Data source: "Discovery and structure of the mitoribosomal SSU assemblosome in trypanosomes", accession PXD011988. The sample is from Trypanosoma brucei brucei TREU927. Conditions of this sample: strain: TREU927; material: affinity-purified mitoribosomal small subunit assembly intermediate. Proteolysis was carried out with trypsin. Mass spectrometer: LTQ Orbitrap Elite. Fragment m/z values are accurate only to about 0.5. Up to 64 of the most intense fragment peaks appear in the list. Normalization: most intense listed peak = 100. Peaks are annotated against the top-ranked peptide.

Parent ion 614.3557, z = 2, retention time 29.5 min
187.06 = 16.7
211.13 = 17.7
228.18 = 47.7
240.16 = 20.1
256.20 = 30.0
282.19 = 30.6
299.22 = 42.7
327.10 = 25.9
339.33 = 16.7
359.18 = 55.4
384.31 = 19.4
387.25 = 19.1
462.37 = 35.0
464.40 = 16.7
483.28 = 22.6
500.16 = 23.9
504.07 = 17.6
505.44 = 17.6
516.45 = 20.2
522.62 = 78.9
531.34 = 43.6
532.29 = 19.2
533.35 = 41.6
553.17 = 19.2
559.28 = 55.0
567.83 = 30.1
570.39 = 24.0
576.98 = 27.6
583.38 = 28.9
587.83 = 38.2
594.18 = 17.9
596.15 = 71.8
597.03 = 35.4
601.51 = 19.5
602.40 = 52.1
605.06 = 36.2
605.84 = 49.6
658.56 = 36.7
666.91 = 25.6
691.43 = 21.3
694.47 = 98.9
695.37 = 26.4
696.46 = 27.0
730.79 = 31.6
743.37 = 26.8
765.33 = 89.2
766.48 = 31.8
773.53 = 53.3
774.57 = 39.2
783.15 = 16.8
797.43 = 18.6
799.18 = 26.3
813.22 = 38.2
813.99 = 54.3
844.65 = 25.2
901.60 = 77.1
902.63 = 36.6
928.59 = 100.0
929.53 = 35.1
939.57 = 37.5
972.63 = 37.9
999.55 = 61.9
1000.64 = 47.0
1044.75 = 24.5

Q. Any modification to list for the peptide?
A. No modifications to list.

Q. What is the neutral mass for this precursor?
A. Mass (neutral) 1226.697 Da, computed as (m/z − 1.00728) × 2.

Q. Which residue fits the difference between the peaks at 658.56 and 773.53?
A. It works out to 114.97, which fits aspartate (D) (residue mass 115.03).

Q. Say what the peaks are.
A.
* 359.18 = y3
* 559.28 = y5
* 658.56 = y6
* 773.53 = y7
* 387.25 = y7 2+
* 844.65 = y8
* 901.60 = y9
* 972.63 = y10
* 522.62 = y11 2+
* 256.20 = b3
* 384.31 = b5
* 570.39 = b7
* 228.18 = a3 or y2-H2O
* 902.63 = y9 iso1

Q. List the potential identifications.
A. LAAAGADVTVLAR [0.99]

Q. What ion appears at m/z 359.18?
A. At m/z 359.18 the ion is y3, which denotes the last 3 residues (LAR), charge 1+.

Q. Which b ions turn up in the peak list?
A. b3, b5 and b7.

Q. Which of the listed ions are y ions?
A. y3, y5, y6, y7, y8, y9, y10 and y11.